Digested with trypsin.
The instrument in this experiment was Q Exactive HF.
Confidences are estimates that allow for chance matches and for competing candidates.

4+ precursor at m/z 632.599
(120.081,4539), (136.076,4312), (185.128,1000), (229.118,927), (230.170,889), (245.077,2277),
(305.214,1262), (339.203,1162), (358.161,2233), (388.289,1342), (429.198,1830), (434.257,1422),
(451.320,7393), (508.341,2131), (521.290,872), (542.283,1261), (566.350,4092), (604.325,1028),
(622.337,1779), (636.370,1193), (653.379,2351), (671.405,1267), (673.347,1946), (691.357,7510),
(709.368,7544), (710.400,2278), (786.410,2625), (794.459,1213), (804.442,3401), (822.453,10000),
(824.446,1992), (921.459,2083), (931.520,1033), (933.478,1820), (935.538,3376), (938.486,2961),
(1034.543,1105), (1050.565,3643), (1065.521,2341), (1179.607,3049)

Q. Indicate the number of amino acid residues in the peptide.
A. Residue count: 18.

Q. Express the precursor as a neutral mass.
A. 2526.367 Da, i.e. (m/z − 1.00728) × 4.

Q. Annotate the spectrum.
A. [(185.128, "LA internal"), (229.118, "LD internal"), (245.077, "DE internal"), (305.214, "intact tag"), (358.161, "LDE internal"), (429.198, "DELA internal"), (434.257, "b1"), (451.320, "y1"), (521.290, "b2"), (566.350, "y2"), (604.325, "b3-H2O"), (622.337, "b3"), (653.379, "y3"), (691.357, "b4-H2O"), (709.368, "b4"), (710.400, "y4"), (794.459, "a5"), (804.442, "b5-H2O"), (822.453, "b5"), (824.446, "y5"), (921.459, "y6-NH3"), (935.538, "b6"), (938.486, "y6"), (1034.543, "y7-NH3"), (1050.565, "b7"), (1179.607, "b8")]

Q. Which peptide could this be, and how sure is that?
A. (+304.21)-ESTSLLDELALINNGSDK(+304.21) (near certain, 99%)

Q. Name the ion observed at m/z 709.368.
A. The ion b4 gives the peak at m/z 709.368; it corresponds to the first 4 residues (ESTS), charge 1+.

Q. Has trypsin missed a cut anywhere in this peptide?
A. None present.

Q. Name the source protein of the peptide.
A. SEC14 domain and spectrin repeat-containing protein 1 (Sestd1, B5DFL9), residues 169 to 186.